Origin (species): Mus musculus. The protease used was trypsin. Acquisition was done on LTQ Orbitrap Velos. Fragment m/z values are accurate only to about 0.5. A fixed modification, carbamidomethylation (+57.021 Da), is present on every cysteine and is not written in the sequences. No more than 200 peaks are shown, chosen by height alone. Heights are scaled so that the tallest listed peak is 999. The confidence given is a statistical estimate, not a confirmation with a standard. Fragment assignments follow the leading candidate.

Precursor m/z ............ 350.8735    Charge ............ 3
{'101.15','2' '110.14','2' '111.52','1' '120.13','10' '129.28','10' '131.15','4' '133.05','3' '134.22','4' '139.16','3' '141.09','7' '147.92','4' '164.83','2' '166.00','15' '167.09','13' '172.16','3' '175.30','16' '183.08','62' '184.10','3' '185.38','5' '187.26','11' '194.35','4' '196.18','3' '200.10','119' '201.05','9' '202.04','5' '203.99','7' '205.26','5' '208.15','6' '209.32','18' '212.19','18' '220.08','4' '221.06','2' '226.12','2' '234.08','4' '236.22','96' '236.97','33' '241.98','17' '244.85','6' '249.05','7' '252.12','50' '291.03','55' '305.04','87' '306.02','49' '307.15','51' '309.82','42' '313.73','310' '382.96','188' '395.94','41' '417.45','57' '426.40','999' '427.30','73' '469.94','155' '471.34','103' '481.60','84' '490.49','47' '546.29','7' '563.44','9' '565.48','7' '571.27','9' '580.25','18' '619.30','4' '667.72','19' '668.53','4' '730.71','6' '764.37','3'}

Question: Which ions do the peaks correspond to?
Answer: 471.34 -> y4, 236.22 -> y4^2, 382.96 -> y7^2, 426.40 -> y8^2, 490.49 -> y9^2, 200.10 -> b2, 291.03 -> b6^2, 417.45 -> y8-H2O^2, 183.08 -> b2-NH3

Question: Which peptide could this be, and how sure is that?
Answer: AQSPPVPARK (99%)

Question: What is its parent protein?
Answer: Centrosome and spindle pole associated protein 1 (Cspp1, B2RX88), residues 867 to 876.

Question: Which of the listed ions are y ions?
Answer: y4, y7, y8 and y9.